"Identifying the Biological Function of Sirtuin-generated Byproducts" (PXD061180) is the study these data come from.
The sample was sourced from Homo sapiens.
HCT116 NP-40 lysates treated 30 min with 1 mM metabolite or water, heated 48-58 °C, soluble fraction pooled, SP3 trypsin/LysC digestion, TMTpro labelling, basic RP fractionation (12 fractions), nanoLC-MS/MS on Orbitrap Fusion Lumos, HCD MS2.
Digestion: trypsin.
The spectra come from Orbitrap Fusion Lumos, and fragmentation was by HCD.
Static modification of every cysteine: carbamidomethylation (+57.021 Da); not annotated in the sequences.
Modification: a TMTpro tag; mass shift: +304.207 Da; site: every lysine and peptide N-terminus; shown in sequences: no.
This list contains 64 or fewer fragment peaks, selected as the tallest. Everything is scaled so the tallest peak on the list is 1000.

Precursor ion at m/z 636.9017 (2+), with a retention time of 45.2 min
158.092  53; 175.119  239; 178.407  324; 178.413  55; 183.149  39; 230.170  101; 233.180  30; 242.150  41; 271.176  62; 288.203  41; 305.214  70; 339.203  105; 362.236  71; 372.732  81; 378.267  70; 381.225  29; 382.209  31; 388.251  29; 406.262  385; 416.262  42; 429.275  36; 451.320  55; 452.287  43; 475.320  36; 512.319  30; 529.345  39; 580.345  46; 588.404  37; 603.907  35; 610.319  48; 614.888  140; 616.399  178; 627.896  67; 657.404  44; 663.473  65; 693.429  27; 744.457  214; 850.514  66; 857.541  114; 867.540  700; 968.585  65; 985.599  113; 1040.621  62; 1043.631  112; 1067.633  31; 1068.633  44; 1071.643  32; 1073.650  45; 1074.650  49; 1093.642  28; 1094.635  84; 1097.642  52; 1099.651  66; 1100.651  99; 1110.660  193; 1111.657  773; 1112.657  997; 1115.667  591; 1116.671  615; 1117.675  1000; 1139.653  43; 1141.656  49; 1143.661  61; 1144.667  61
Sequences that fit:
1. TPIQLQLR (confidence 99%)
Modifications: only the fixed ones; Elemental formula: C51[13C]7H102N14[15N]2O15; Monoisotopic mass: 1271.7886 Da; Matched intensity: 31%; Bond coverage: 6 of 7; Neutral mass: 1271.789 Da
Marked peaks:
867.540 y7
406.262 b1
175.119 y1
744.457 b4
616.399 b3
857.541 b5
985.599 b6
339.203 PIQ internal
305.214 cleaved tag
378.267 a1
627.896 precursor-H2O++
850.514 y7-NH3
271.176 y2-NH3
158.092 y1-NH3
580.345 PIQLQ internal
657.404 y5
452.287 PIQL internal
416.262 y3
288.203 y2
529.345 y4
588.404 a3
475.320 a2
512.319 y4-NH3
693.429 PIQLQL internal